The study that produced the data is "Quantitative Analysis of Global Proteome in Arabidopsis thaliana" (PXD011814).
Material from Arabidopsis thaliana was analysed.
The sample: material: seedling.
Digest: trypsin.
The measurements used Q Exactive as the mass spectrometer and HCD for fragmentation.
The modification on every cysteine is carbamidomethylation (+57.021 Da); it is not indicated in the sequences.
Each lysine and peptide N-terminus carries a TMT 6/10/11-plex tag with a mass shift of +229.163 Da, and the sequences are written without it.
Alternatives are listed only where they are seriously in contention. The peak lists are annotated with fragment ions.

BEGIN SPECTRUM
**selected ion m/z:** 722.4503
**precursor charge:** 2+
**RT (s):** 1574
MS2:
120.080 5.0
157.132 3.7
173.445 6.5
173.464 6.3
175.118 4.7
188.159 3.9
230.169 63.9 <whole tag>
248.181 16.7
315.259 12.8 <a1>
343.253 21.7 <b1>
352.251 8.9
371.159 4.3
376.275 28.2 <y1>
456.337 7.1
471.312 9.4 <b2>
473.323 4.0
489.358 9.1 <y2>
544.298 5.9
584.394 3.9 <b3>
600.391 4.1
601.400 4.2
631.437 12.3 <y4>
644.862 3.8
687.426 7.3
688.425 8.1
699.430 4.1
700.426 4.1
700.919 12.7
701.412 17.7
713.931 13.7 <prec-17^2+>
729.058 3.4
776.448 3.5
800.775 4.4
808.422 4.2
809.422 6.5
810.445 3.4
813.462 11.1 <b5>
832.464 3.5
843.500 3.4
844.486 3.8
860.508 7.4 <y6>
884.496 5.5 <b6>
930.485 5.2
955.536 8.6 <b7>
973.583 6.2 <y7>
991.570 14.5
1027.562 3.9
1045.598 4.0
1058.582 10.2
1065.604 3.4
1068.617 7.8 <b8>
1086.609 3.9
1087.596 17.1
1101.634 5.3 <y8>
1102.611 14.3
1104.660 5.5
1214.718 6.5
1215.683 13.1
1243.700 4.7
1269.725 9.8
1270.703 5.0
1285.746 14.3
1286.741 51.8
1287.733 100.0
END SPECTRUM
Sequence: LQLNDAALK
P(correct): 0.99
Mass error: -0.1 ppm
Backbone bonds with an ion: 7 of 8
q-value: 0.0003
Taxon: Arabidopsis thaliana
Neutral mass: 1442.886 Da
Residues whose order the peaks leave open: N4-D5